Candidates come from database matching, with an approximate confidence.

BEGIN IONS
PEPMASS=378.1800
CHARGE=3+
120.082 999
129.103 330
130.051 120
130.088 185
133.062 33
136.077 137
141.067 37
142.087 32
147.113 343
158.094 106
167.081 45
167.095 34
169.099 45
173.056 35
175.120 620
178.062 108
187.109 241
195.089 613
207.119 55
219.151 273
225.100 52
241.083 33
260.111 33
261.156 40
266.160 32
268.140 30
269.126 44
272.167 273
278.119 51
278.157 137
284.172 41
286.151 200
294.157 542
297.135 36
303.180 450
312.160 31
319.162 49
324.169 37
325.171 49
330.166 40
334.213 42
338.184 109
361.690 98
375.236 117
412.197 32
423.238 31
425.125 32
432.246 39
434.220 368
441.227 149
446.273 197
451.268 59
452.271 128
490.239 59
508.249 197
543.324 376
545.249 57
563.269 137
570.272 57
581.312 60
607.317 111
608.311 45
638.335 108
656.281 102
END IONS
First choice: GHVFEEMQR
Reliability: secure, 99%
Formula: C48H73N15O15S | Theoretical neutral mass: 1131.5131 Da | Share of listed intensity explained: 47% | Backbone bonds with an ion: 7 of 8 | Neutral mass: 1131.518 Da | Order not fixed by the main ion series: G1-H2
Ion assignments: F immonium (120.08), y1 (175.12), b2 (195.09), b3 (294.16), y2 (303.18), y3 (434.22), y2-NH3 (286.15), b4 (441.23), y4 (563.27), y1-NH3 (158.09), b5 (570.27), y4-H2O (545.25), a2 (167.10), a3 (266.16)

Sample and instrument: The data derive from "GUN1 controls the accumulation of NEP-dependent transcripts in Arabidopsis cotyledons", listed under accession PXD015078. The analysed material came from Arabidopsis thaliana. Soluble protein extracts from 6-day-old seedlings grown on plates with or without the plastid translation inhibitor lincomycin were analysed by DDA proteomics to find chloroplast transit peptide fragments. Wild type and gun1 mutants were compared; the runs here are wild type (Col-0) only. The sample: strain: Col-0; genotype: wild type; material: seedlings (cotyledons); treatment: lincomycin; time: 6 days after sowing; extract: soluble protein fraction. Protein cleavage by trypsin. The mass spectrometer used for acquisition was Q Exactive.